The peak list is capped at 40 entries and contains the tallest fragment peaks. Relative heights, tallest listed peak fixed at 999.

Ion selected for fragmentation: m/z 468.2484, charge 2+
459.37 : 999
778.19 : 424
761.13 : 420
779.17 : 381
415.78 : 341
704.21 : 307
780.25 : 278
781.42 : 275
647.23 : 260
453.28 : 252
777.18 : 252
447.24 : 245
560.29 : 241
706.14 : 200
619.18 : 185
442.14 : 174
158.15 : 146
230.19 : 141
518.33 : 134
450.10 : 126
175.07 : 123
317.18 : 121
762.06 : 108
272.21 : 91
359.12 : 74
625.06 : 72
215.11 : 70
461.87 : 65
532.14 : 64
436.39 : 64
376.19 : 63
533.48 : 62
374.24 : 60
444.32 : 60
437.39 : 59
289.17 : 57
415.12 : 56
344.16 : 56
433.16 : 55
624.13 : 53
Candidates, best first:
1. (+229.16)-SGWSGGR	0.99
Modifications: a TMT 6/10/11-plex tag on the N-terminus | Formula: C37[13C]4H63N12[15N]O12 | Error: -0.1 ppm | Bond coverage: 6 of 6 | Source protein: ATP-dependent RNA helicase DDX50 (Ddx50, Q99MJ9) | Species: Mus musculus | Residues whose order the peaks leave open: none
Ion assignments:
175.07,y1 +R
376.19,y4 +SGG
619.18,y6 +GW
317.18,b1 +(+229.16)-S
374.24,b2 +G
560.29,b3 +W
647.23,b4 +S
704.21,b5 +G
215.11,y2-NH3
359.12,y4-NH3
532.14,a3
459.37,p-H2O++

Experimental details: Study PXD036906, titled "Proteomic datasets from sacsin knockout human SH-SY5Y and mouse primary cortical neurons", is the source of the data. Sample: Mus musculus. Protease used: trypsin. For these spectra the fragmentation method was CID. The fragment scans are low resolution (about ±0.5 m/z).